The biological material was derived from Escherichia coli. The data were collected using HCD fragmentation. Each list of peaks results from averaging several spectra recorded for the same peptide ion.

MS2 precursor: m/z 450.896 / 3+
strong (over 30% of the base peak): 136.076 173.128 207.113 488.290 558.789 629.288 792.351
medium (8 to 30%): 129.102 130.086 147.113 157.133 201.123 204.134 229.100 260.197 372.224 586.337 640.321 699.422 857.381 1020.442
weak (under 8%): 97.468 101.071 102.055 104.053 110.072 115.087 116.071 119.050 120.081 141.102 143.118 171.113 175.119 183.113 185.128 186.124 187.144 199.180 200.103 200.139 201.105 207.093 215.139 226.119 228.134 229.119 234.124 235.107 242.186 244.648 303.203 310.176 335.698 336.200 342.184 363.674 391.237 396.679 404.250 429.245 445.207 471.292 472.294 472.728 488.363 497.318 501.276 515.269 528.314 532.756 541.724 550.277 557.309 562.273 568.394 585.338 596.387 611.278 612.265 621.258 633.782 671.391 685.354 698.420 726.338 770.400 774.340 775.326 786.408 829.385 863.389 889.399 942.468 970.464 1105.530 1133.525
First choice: AYN[Deamidated]RELDPMIK
Estimated probability: 99%
Intensity explained: 54%
Cleavages seen: 7 of 10
From protein: Formate acetyltransferase 1 (pflB, P09373)
Order not shown by the fragments: R4-D7
What each peak is: 102.055 imm. E; 104.053 imm. M; 129.102 y1-H2O+; 130.086 y1-NH3+; 136.076 imm. Y; 147.113 y1+; 201.105 internal PM-CO; 201.123 internal LD-CO; 207.113 a2+; 229.100 internal PM; 229.119 internal LD; 235.107 b2+; 242.186 y2-H2O+; 244.648 y4++; 260.197 y2+; 342.184 internal PMI; 391.237 y3+; 488.290 y4+; 501.276 y8++; 550.277 y9-NH3++; 558.789 y9++; 640.321 y10++; 863.389 b7+